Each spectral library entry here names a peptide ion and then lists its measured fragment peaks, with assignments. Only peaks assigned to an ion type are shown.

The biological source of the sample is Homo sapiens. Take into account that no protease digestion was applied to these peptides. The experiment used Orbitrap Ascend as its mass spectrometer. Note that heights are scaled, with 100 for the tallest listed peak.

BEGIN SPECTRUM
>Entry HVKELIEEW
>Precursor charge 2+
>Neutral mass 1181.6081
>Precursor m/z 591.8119
| No. | Product m/z | INTENSITY | annotation |
| ---: | ---: | ---: | ---: |
| 1 | 110.071 | 18.2 | immonium H |
| 2 | 159.092 | 15.5 | immonium W |
| 3 | 205.097 | 28.4 | y1 |
| 4 | 209.140 | 18.8 | a2 |
| 5 | 237.135 | 15.5 | b2 |
| 6 | 316.129 | 38.7 | y2-H2O |
| 7 | 463.188 | 4.2 | y3 |
| 8 | 579.361 | 5.1 | a5 |
| 9 | 582.813 | 4.7 | p-H2O^2 |
| 10 | 607.356 | 13.0 | b5 |
| 11 | 692.447 | 23.4 | a6 |
| 12 | 720.439 | 31.9 | b6 |
| 13 | 821.489 | 23.3 | a7 |
| 14 | 831.472 | 10.4 | b7-H2O |
| 15 | 849.477 | 28.3 | b7 |
| 16 | 946.488 | 8.1 | y7 |
| 17 | 950.531 | 23.0 | a8 |
| 18 | 978.526 | 76.7 | b8 |
| 19 | 1045.559 | 7.5 | y8 |
| 20 | 1182.616 | 100.0 | p |
END SPECTRUM
Probability correct: 99%

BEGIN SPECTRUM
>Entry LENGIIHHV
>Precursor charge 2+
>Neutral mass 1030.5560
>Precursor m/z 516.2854
| No. | Product m/z | INTENSITY | annotation |
| ---: | ---: | ---: | ---: |
| 1 | 110.071 | 51.4 | immonium H |
| 2 | 215.139 | 72.7 | a2 |
| 3 | 243.134 | 39.5 | b2 |
| 4 | 255.145 | 29.9 | y2 |
| 5 | 392.204 | 14.0 | y3 |
| 6 | 414.199 | 17.1 | b4 |
| 7 | 505.290 | 27.2 | y4 |
| 8 | 507.768 | 39.0 | p-NH3^2 |
| 9 | 675.394 | 26.7 | y6 |
| 10 | 789.438 | 100.0 | y7 |
| 11 | 918.479 | 25.0 | y8 |
END SPECTRUM
Probability correct: 99%

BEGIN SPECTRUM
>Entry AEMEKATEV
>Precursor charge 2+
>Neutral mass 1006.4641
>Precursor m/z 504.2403
| No. | Product m/z | INTENSITY | annotation |
| ---: | ---: | ---: | ---: |
| 1 | 118.086 | 8.5 | y1 |
| 2 | 173.092 | 65.2 | a2 |
| 3 | 201.087 | 37.4 | b2 |
| 4 | 203.103 | 2.1 | TE-CO internal |
| 5 | 229.118 | 15.6 | y2-H2O |
| 6 | 231.098 | 3.1 | TE internal |
| 7 | 233.096 | 2.2 | EM-CO internal |
| 8 | 240.135 | 4.8 | EK-H2O internal |
| 9 | 258.145 | 6.2 | EK internal |
| 10 | 261.090 | 6.3 | EM internal |
| 11 | 329.183 | 2.1 | EKA internal |
| 12 | 389.186 | 7.0 | MEK internal |
| 13 | 430.231 | 6.3 | EKAT internal |
| 14 | 460.223 | 13.8 | MEKA internal |
| 15 | 461.171 | 3.8 | b4 |
| 16 | 547.309 | 17.3 | y5 |
| 17 | 561.271 | 11.5 | a5 |
| 18 | 571.255 | 2.6 | b5-H2O |
| 19 | 589.266 | 3.9 | b5 |
| 20 | 642.292 | 4.2 | b6-H2O |
| 21 | 658.340 | 6.9 | y6-H2O |
| 22 | 660.301 | 7.8 | b6 |
| 23 | 676.352 | 27.6 | y6 |
| 24 | 743.340 | 4.4 | b7-H2O |
| 25 | 761.348 | 7.3 | b7 |
| 26 | 789.383 | 12.0 | y7-H2O |
| 27 | 807.393 | 100.0 | y7 |
| 28 | 872.382 | 11.0 | b8-H2O |
| 29 | 890.393 | 21.8 | b8 |
| 30 | 918.421 | 7.7 | y8-H2O |
| 31 | 936.432 | 4.7 | y8 |
END SPECTRUM
Probability correct: 99%

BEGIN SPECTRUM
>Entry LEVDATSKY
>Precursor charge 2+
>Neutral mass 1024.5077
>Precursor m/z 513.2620
| No. | Product m/z | INTENSITY | annotation |
| ---: | ---: | ---: | ---: |
| 1 | 136.076 | 26.3 | immonium Y |
| 2 | 182.081 | 28.9 | y1 |
| 3 | 215.139 | 74.9 | a2 |
| 4 | 243.134 | 41.2 | b2 |
| 5 | 310.177 | 8.5 | y2 |
| 6 | 397.209 | 7.3 | y3 |
| 7 | 422.724 | 9.7 | b8^2 |
| 8 | 569.293 | 15.5 | y5 |
| 9 | 684.322 | 35.5 | y6 |
| 10 | 783.390 | 100.0 | y7 |
| 11 | 826.439 | 11.1 | b8-H2O |
| 12 | 912.432 | 25.8 | y8 |
END SPECTRUM
Probability correct: 99%

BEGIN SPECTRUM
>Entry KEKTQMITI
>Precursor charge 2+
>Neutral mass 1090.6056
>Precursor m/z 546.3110
| No. | Product m/z | INTENSITY | annotation |
| ---: | ---: | ---: | ---: |
| 1 | 132.102 | 5.4 | y1 |
| 2 | 215.139 | 11.7 | y2-H2O |
| 3 | 233.150 | 51.3 | y2 |
| 4 | 240.135 | 7.0 | b2-H2O |
| 5 | 373.699 | 4.2 | b6^2 |
| 6 | 421.725 | 6.3 | b7-NH3^2 |
| 7 | 430.241 | 5.1 | b7^2 |
| 8 | 537.310 | 7.6 | p-H2O^2 |
| 9 | 537.801 | 7.6 | p-NH3^2 |
| 10 | 615.346 | 5.3 | b5 |
| 11 | 729.361 | 4.8 | b6-NH3 |
| 12 | 746.388 | 12.3 | b6 |
| 13 | 834.476 | 6.1 | y7 |
| 14 | 841.454 | 5.0 | b7-H2O |
| 15 | 842.448 | 7.2 | b7-NH3 |
| 16 | 859.472 | 63.9 | b7 |
| 17 | 942.504 | 12.5 | b8-H2O |
| 18 | 960.519 | 19.7 | b8 |
| 19 | 963.519 | 5.4 | y8 |
| 20 | 1091.611 | 100.0 | p |
END SPECTRUM
Probability correct: 99%